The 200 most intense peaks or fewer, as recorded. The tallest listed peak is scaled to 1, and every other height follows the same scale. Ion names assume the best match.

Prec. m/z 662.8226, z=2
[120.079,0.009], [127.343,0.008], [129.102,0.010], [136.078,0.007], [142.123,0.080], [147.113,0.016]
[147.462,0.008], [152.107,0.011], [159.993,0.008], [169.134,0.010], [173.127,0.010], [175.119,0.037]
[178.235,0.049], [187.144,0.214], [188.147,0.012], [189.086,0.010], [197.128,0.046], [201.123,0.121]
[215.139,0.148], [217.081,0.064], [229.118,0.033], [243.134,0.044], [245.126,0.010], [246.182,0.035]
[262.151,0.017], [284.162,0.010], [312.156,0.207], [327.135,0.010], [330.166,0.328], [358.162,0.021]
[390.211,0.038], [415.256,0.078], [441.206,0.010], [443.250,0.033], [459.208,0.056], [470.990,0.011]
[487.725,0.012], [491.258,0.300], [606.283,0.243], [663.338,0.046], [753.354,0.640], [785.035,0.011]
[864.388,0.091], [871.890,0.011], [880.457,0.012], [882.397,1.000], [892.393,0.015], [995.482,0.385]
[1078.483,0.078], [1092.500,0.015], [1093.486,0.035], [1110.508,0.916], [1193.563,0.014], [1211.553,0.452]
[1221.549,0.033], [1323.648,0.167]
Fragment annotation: {"120.08": "F immonium", "175.12": "y1", "187.14": "a2", "188.15": "a2 13C", "189.09": "int(TD-CO)", "197.13": "b2-H2O", "201.12": "int(DI-CO)", "215.14": "b2", "217.08": "int(TD)", "229.12": "int(DI)", "243.13": "int(IE)", "245.13": "y2-NH3", "262.15": "y2", "312.16": "b3-H2O", "330.17": "b3", "358.16": "int(DIE)", "390.21": "y3", "415.26": "a4", "443.25": "b4", "459.21": "int(TDIE)", "491.26": "y4", "606.28": "y5", "753.35": "y6", "864.39": "y7-H2O", "882.40": "y7", "995.48": "y8", "1092.50": "y9-H2O", "1093.49": "y9-NH3", "1110.51": "y9", "1211.55": "y10"}
Candidates, best first:
1) ITDIEFDTQSR 0.99
PTMs: none
Formula: C56H89N15O22
Error: -0.0 ppm
Share of listed intensity explained: 89%
Cleavages seen: 10 of 10
Residues whose order the peaks leave open: none

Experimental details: The study's record names Spodoptera frugiperda and Trichoplusia ni. The peptides come from proteins digested with trypsin. Fragment peaks have been charge-reduced to 1+ wherever their charge could be determined.